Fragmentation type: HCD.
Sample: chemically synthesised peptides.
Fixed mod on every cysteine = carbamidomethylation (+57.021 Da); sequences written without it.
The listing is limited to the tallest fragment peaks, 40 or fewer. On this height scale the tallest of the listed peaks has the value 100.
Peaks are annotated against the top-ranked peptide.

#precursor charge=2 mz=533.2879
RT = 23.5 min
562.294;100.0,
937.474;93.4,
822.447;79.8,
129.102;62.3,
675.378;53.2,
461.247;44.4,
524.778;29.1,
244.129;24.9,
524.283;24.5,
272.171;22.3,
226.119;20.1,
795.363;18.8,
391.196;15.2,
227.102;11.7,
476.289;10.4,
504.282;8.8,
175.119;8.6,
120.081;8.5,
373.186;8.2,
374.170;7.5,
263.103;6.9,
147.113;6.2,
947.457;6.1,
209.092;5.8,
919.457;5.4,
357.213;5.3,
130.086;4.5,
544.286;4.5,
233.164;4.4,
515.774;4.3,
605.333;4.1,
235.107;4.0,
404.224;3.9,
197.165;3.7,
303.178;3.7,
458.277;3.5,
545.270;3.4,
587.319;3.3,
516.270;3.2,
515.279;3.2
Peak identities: y1 +R (175.119) | y3 +AG (303.178) | y4 +T (404.224) | y5 +G (461.247) | y6 +T (562.294) | y7 +L (675.378) | y8 +F (822.447) | y9 +D (937.474) | b2 +KD (244.129) | b3 +F (391.196) | b4 +L (504.282) | b5 +T (605.333) | y6-18 (544.286) | y6-17 (545.270) | y9-18 (919.457) | b2-18 (226.119) | b2-17 (227.102) | b3-18 (373.186) | b3-17 (374.170) | b5-18 (587.319) | a4 (476.289) | parent-18(2+) (524.283) | parent-17(2+) (524.778) | int(DF-28) (235.107) | int(DF) (263.103) | imm F (120.081)
Putative peptide: KDFLTGTAGR [confident, 99%]
Modified residues: none | Mass error: -0.2 ppm | Bonds covered: 8 of 9 | Precursor neutral mass: 1064.561 Da